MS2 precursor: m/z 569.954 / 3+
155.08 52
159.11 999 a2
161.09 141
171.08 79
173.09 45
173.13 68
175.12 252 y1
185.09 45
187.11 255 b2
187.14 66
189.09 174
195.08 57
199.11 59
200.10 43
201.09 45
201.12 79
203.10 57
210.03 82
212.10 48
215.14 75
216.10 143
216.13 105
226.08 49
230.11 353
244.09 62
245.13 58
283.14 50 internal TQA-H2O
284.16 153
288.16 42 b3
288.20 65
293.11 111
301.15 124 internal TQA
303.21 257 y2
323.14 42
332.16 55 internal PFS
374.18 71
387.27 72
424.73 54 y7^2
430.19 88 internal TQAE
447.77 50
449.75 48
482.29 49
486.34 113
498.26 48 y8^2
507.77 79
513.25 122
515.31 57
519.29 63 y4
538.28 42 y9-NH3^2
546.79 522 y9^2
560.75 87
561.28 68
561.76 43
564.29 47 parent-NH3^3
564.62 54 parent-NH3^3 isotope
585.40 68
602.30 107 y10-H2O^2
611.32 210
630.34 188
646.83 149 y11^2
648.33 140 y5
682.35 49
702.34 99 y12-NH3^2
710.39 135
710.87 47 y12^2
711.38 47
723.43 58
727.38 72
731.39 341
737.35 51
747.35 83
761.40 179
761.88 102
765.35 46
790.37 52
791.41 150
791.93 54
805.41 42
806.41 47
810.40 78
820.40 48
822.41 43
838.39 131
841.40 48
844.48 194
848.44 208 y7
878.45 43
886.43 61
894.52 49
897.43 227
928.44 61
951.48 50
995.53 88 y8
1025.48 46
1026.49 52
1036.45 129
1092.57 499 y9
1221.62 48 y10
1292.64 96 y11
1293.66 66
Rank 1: SVTQAEPFSLETDKR [99%]
Monoisotopic mass: 1706.8475 Da | Explained intensity: 40% | Backbone bonds with an ion: 11 of 14 | Protein's organism: Cricetulus griseus | Precursor neutral mass: 1706.840 Da | Residues whose order the peaks leave open: S1-V2, S9-L10, T12-D13

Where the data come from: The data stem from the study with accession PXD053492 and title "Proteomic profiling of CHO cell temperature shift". Species of origin: Cricetulus griseus. The sample: strain: CHO-K1 (monoclonal antibody producing); material: cells; medium: SFM-II; treatment: temperature shift to 31 °C. Proteolytic enzyme: trypsin. MS/MS on Orbitrap Eclipse, fragmentation by HCD.